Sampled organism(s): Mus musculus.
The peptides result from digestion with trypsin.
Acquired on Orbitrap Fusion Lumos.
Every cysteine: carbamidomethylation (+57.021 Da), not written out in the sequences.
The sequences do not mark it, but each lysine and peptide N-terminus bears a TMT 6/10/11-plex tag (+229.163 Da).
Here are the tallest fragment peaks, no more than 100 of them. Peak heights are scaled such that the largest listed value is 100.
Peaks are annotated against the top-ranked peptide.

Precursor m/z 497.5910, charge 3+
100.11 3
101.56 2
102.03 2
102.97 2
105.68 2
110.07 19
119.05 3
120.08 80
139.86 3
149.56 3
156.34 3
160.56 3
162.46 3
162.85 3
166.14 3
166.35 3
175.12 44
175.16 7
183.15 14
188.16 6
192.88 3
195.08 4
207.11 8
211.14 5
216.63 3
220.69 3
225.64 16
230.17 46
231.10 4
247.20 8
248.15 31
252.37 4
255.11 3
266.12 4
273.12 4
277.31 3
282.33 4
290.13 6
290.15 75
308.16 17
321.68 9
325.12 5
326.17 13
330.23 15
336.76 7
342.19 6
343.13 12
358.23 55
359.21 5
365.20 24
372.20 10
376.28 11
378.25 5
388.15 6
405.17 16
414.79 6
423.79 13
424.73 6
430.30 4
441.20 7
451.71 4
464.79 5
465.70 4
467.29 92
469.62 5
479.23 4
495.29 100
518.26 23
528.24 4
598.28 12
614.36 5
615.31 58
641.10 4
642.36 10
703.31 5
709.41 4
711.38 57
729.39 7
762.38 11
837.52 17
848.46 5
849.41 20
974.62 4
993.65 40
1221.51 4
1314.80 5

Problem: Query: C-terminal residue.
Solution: R, arginine.

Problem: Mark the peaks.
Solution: 175.12 (y1 +R), 290.15 (y2 +D), 405.17 (y3 +D), 518.26 (y4 +L), 615.31 (y5 +P), 308.16 (y5^2), 762.38 (y6 +F), 849.41 (y7 +S), 358.23 (b1 +Q), 495.29 (b2 +H), 248.15 (b2^2), 642.36 (b3 +F), 321.68 (b3^2), 729.39 (b4 +S), 365.20 (b4^2), 273.12 (y2-NH3), 388.15 (y3-NH3), 598.28 (y5-NH3), 711.38 (b4-H2O), 330.23 (a1), 467.29 (a2), 614.36 (a3), 183.15 (internal PL-CO), 211.14 (internal PL), 326.17 (internal PLD), 441.20 (internal PLDD), 479.23 (internal FSFP), 110.07 (H immonium), 120.08 (F immonium), 230.17 (cleaved tag)

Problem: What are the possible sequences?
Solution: QHFSFPLDDR (prob. 0.99)

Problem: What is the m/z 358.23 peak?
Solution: The signal at m/z 358.23 corresponds to b1, namely the first residue (Q), charge 1+.

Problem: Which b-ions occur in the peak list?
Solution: b1, b2, b3 and b4.